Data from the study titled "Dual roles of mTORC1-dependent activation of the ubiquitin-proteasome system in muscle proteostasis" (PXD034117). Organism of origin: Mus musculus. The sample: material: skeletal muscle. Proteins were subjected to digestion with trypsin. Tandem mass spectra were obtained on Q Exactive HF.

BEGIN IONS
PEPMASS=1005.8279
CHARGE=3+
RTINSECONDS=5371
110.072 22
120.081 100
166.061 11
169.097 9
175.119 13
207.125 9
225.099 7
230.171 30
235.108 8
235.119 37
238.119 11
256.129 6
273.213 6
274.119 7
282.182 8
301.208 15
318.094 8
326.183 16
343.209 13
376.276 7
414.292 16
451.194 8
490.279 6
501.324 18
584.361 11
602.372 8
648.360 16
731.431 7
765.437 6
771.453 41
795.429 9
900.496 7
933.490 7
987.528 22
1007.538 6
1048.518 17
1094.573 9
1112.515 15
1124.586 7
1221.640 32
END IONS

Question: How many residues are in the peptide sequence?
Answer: 25 residues long.

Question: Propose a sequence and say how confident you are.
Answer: (+229.16)-ALSM(+15.99)FSDDFGSFMLPHSEPLAFPAR (prob. 99%)

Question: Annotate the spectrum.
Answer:
mz,ion
175.119,y1 +R
343.209,y3 +PA
490.279,y4 +F
771.453,y7 +PLA
900.496,y8 +E
987.528,y9 +S
1124.586,y10 +H
1221.640,y11 +P
301.208,b1 +(+229.16)-A
414.292,b2 +L
501.324,b3 +S
648.360,b4 +M(+15.99)
795.429,b5 +F
1112.515,b8 +SDD
326.183,y3-NH3
584.361,b4-CH4SO
731.431,b5-CH4SO
933.490,b7-CH4SO
1048.518,b8-CH4SO
273.213,a1
169.097,internal PA
207.125,internal PH-CO
225.099,internal HS
235.108,internal FS
235.119,internal PH
282.182,internal PLA
318.094,internal SDD
451.194,internal PHSE
110.072,Imm-H
120.081,Imm-F
230.171,intact tag

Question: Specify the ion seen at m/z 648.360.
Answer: That's b4 at m/z 648.360, in other words the first 4 residues (ALSM), charge 1+.

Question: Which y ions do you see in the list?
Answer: y1, y3, y4, y7, y8, y9, y10 and y11.

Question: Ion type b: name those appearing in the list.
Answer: b1, b2, b3, b4, b5 and b8.